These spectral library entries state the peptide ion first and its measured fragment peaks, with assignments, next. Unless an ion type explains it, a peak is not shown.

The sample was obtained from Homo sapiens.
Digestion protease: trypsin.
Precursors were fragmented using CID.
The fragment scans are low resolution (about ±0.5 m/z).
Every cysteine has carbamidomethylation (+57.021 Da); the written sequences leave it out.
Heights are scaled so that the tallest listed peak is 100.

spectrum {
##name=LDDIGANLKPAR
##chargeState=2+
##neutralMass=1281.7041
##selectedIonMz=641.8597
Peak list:
343.27;52 y3
344.15;35 b3
413.88;23 y8²⁺
429.21;16 a4
470.44;77 y9²⁺
471.31;35 y4
527.89;78 y10²⁺
584.42;22 y5
585.31;23 b6
632.81;100 precursor-H2O²⁺
698.38;23 y6
769.48;17 y7
795.46;22 b8-NH3
812.37;25 b8
826.51;84 y8
827.47;15 y8+i
940.55;12 b9
}
Reliability: 99%

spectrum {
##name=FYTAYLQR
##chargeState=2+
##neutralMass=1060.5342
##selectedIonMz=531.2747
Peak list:
283.13;13 a2
311.19;9 b2
412.22;5 b3
416.33;5 y3
465.33;6 b4-H2O
522.29;100 precursor-H2O²⁺
579.34;9 y4
618.27;5 a5
650.44;7 y5
733.36;13 y6-H2O
751.42;29 y6
752.39;7 y6+i
}
Reliability: 98%